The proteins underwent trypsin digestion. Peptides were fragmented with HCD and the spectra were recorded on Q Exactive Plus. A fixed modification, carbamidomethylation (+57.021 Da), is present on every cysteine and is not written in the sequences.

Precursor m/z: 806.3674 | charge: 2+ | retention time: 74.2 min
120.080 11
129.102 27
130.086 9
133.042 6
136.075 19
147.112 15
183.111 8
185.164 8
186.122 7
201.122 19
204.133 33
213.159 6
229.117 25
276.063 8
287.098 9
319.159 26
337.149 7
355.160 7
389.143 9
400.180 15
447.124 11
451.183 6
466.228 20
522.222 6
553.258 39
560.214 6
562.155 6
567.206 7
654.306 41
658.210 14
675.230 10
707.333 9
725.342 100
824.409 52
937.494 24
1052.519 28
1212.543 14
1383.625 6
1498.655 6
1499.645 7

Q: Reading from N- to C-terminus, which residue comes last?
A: Lysine, i.e. K.

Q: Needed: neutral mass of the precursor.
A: (m/z − 1.00728) × 2 = 1610.720 Da.

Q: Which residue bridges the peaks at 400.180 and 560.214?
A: A gap of 160.034 fits cysteine (C) with carbamidomethylation, residue mass 160.031.

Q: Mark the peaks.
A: 147.112: y1 | 204.133: y2 | 319.159: y3 | 466.228: y4 | 553.258: y5 | 654.306: y6 | 725.342: y7 | 824.409: y8 | 937.494: y9 | 1052.519: y10 | 1212.543: y11 | 1383.625: y13 | 229.117: b2 | 400.180: b4 | 560.214: b5 | 675.230: b6 | 129.102: y1-H2O | 130.086: y1-NH3 | 186.122: y2-H2O | 707.333: y7-H2O | 658.210: b6-NH3 | 201.122: a2 | 185.164: int LV-CO | 213.159: int LV | 276.063: int CD | 287.098: int DGN | 447.124: int DGNC | 451.183: int TSFD | 120.080: immonium F | 133.042: immonium C(cam)

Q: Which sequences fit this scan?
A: {"IDGNCDLVATSFDGK": "99%"}

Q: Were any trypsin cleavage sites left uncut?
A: Missed sites: 0.

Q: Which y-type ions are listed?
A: y1, y2, y3, y4, y5, y6, y7, y8, y9, y10, y11 and y13.